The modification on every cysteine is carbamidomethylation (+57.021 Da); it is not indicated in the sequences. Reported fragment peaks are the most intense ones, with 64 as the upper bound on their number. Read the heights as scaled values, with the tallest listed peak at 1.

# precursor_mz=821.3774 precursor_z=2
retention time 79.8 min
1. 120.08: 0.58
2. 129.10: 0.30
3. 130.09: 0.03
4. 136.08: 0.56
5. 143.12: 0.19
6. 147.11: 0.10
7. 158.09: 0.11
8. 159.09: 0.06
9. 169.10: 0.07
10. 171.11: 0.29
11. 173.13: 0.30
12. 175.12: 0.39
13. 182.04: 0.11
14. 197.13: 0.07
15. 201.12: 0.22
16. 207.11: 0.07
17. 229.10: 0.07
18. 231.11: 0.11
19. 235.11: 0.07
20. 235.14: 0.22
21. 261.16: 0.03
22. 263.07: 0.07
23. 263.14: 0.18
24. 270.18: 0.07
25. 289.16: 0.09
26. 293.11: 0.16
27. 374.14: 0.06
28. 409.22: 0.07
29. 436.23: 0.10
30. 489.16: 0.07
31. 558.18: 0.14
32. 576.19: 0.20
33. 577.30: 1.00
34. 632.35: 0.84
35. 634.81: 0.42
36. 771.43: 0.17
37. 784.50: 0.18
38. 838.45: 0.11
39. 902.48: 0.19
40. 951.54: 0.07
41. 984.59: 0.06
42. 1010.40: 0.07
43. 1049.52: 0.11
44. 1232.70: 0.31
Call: [Gln->pyro-Glu]-QFDDSFMRPVFGGR - confident
Modifications: cyclisation to pyroglutamate on the N-terminus
Chemical formula: C74H104N20O21S
Calculated mass: 1640.7406 Da
Intensity explained: 55%
Backbone bonds with an ion: 7 of 13
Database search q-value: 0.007
Residues whose order the peaks leave open: Q1-D3, F6-R8, P9-V10
Identified fragments:
120.08  F immonium
158.09  y1-NH3
175.12  y1
197.13  internal-PV
207.11  internal-SF-CO
231.11  a2
235.11  internal-SF
289.16  y3
374.14  b3
436.23  y4
489.16  b4
558.18  b5-H2O
576.19  b5
577.30  y10++
632.35  y6
634.81  y11++
771.43  y7-NH3
902.48  y8-NH3
1010.40  b8

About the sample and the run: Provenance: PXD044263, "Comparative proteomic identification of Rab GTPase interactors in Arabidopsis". Sample origin: Arabidopsis thaliana. The sample: strain: Col-0; material: roots; treatment: naphthyl acetic acid; dose: 5 µM; time: 3 days after treatment (17 days growth); medium: 0.3x Murashige and Skoog, 1% sucrose, liquid; extract: anti-GFP co-immunoprecipitation of crosslinked microsomes. Enzyme used for proteolysis: trypsin. The mass spectrometer used for acquisition was Q Exactive.